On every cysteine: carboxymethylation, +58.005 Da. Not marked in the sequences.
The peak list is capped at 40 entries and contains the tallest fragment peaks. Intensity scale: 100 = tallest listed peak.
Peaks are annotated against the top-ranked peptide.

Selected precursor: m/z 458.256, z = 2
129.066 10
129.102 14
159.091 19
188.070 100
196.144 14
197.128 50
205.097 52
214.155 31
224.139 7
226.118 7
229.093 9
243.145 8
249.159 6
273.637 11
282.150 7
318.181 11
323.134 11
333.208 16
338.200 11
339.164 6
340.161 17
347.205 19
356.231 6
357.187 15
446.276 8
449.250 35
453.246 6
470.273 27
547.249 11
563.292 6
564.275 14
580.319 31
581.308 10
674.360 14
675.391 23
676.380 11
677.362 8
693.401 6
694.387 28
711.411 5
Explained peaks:
y1 +W 205.097
y2 +I 318.181
y3 +K 446.276
y5 +NN 674.360
b6 711.411
b2-H2O 224.139
b3-NH3 339.164
b5-H2O 580.319
b5-NH3 581.308
b6-H2O 693.401
b6-NH3 694.387
b6-H2O++ 347.205
a2 214.155
precursor-H2O++ 449.250
internal NN 229.093
internal NK 243.145
internal NKI 356.231
internal NNK 357.187
internal INNK 470.273
imm W 159.091
Proposed sequence: QINNKIW, probability 99%
PTMs: none
Chemical formula: C42H66N12O11
Calculated mass: 914.4974 Da
Explained intensity: 50%
Bonds covered: 4 of 6
Precursor neutral mass: 914.497 Da
Stretches of unproven order: Q1-I2

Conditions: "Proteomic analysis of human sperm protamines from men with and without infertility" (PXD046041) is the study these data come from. The material is from Homo sapiens. Recorded for this sample: material: sperm; extract: acid-extracted protamines, gel bands of protamine 1 and 2. Proteolysis: chymotrypsin. Instrument for these spectra: Orbitrap Fusion Lumos.